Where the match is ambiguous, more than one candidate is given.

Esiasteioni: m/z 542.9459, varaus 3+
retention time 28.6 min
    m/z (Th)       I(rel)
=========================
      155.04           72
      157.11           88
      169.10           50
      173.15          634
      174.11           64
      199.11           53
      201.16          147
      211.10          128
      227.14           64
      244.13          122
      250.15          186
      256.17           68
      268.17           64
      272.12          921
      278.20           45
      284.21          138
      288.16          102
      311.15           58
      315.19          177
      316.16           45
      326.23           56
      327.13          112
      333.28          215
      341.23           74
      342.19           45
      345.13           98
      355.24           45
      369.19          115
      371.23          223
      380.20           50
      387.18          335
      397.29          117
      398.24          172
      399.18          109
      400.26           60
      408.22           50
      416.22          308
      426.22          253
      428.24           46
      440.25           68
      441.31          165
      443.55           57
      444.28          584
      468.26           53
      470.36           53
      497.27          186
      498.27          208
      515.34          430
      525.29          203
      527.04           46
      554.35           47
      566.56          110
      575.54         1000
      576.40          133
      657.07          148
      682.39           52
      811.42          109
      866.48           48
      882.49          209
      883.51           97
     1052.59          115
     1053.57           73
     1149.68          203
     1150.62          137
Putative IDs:
* SINYPGLAEQQAAHK (almost certain, 99%)
Mods: none
Calculated mass: 1625.8162 Da
Explained intensity: 40%
Backbone bonds with an ion: 12 of 14
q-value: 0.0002
Precursor neutral mass: 1625.816 Da
Stretches of unproven order: S1-I2, H14-K15
Peak identities:
- y11++, 575.54
- a2, 173.15
- y4, 426.22
- y8, 882.49
- y9++, 498.27
- y11, 1149.68
- b3, 315.19
- y12++, 657.07
- b2, 201.16
- y2, 284.21
- y11 isotope, 1150.62
- y7-H2O++, 397.29
- y10, 1052.59
- y11-H2O++, 566.56
- y7, 811.42
- y8 isotope, 883.51
- y10 isotope, 1053.57
- y6, 682.39
- y4-H2O, 408.22
- y5, 554.35
- y10++, 527.04
- y3, 355.24

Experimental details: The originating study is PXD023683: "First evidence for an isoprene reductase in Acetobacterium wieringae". Sample conditions: organism: enrichment culture (Acetobacterium wieringae and Comamonas sp.); material: cells; medium: H2/bicarbonate minimal medium; treatment: no isoprene; time: 10 days. Enzyme: trypsin. Instrument: Orbitrap Fusion Lumos (fragmentation by HCD). Fragments were measured at unit resolution, so match them within 0.5 m/z.